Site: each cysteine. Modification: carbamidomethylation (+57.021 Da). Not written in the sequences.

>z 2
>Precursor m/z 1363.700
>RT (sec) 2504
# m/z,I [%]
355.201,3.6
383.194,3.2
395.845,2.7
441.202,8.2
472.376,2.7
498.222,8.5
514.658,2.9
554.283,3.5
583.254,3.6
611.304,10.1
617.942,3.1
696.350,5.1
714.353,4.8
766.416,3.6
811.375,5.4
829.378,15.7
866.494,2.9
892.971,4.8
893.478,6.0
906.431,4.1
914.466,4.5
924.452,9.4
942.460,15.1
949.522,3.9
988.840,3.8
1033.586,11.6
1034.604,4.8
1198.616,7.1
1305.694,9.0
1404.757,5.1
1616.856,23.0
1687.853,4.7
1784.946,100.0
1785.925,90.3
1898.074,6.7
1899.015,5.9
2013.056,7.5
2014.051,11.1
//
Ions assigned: {"y17+": 1784.946, "y15+": 1616.856, "b8+": 829.378, "b9+": 942.460, "y9+": 1033.586, "y19+ M+1": 2014.051, "b9-H2O+": 924.452, "y12+": 1305.694, "y19+": 2013.056, "y17++ M+1": 893.478, "b8-H2O+": 811.375, "b7-H2O+": 696.350, "y13+": 1404.757, "y17++": 892.971, "b7+": 714.353, "y16+": 1687.853, "a9+": 914.466, "y18++": 949.522, "b6-H2O+": 583.254, "y6+": 766.416, "int PDIDI": 554.283, "int IGPD": 383.194}
Best hit: SMIGPDIDIPAPDVGTNPGIMALLYR
How sure: probable
Runners-up: n/a
Mods: none
Share of listed intensity explained: 61%
Cleavages seen: 9 of 25
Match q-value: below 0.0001
Measured neutral mass: 2725.385 Da
Residues whose order the peaks leave open: S1-I7, P12-D13, G15-N17, P18-I20, M21-R26

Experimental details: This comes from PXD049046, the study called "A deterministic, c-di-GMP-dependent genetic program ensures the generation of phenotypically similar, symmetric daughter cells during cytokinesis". Sample organism: Myxococcus xanthus. Sample details: material: cells; treatment: biotin 100 µM and cephalexin 35 µg/ml; time: 4 h; medium: 1% CTT liquid medium; extract: streptavidin enrichment of biotinylated proteins, on-bead tryptic digest. Enzyme used for proteolysis: trypsin. The instrument was Orbitrap Exploris 480, and the fragmentation method was HCD.